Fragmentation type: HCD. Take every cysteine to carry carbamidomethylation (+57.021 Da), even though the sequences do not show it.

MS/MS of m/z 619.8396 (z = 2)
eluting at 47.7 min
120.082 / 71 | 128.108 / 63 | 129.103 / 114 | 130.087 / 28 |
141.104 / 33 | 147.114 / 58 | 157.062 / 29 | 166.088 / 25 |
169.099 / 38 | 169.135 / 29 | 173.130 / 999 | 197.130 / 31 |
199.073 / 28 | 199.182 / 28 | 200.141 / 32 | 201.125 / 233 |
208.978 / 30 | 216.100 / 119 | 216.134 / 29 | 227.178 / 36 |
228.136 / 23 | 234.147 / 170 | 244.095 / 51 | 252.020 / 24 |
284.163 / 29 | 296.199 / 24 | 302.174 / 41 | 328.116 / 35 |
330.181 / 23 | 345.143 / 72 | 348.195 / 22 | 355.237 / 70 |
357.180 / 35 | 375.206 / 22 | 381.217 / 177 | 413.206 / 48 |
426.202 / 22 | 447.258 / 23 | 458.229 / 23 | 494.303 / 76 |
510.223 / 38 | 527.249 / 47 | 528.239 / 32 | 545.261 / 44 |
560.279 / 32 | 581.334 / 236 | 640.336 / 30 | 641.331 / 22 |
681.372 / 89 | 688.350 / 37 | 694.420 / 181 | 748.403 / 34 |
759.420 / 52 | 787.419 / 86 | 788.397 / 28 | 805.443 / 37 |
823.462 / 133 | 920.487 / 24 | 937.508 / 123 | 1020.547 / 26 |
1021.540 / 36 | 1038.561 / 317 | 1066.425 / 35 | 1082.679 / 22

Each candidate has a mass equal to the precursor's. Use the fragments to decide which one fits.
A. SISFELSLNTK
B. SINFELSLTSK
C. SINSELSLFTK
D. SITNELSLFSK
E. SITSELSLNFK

Answer: D
Counting the matched b and y ions gives 3 for A, 4 for B, 3 for C, 12 for D and 5 for E.

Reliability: confident, 99%
Assignments: 147.114 is y1 +K, 234.147 is y2 +S, 381.217 is y3 +F, 494.303 is y4 +L, 581.334 is y5 +S, 694.420 is y6 +L, 823.462 is y7 +E, 937.508 is y8 +N, 1038.561 is y9 +T, 201.125 is b2 +SI, 302.174 is b3 +T, 545.261 is b5 +NE, 129.103 is y1-H2O, 130.087 is y1-NH3, 216.134 is y2-H2O, 920.487 is y8-NH3, 1020.547 is y9-H2O, 284.163 is b3-H2O, 527.249 is b5-H2O, 528.239 is b5-NH3, 640.336 is b6-H2O, 173.130 is a2, 216.100 is internal-TN, 244.095 is internal-NE, 345.143 is internal-TNE, 348.195 is internal-SLF, 357.180 is internal-NEL, 458.229 is internal-ITNE, 120.082 is immonium F